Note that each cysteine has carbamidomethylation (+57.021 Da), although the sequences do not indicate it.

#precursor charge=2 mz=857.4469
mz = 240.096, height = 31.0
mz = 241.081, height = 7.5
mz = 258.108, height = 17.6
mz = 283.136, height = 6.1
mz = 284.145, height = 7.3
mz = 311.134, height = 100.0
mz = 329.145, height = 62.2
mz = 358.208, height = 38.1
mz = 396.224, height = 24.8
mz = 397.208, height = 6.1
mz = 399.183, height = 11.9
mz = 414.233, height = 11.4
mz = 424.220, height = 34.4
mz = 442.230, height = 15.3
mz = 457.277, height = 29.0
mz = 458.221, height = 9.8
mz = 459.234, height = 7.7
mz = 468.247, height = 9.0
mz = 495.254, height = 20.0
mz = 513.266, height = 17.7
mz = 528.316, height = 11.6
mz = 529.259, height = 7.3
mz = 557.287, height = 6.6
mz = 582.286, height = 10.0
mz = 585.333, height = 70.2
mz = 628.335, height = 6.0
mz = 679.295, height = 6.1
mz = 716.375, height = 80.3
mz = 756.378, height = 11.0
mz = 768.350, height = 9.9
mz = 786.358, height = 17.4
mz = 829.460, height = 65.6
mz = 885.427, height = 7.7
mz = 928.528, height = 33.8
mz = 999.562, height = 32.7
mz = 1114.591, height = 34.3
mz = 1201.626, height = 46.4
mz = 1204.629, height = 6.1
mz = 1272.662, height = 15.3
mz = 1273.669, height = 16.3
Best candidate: EQALASDAVLMGAVGGPK
Conf.: 0.50
Also possible: EQAIASDAVLMGAVGGPK (0.50)
I/L variants: identical fragment masses.
Peak labels, assuming the first:
b3-H2O	311.134
y8	716.375
y7	585.333
y9	829.460
b3	329.145
y13	1201.626
y4	358.208
b4-H2O	424.220
y12	1114.591
y10	928.528
y11	999.562
b2-H2O	240.096
y5	457.277
b5-H2O	495.254
b5	513.266
b2	258.108
b8	786.358
y14 M+1	1273.669
b4	442.230
y14	1272.662
y6	528.316
a4	414.233
b6-H2O	582.286
b8-H2O	768.350
b9	885.427
b2-NH3	241.081

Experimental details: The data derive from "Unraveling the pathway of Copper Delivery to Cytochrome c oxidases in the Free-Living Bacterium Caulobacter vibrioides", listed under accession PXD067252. The analysed material came from Caulobacter vibrioides NA1000. Recorded for this sample: strain: NA1000; material: whole cells. enzyme=trypsin. Acquisition was done on timsTOF Pro.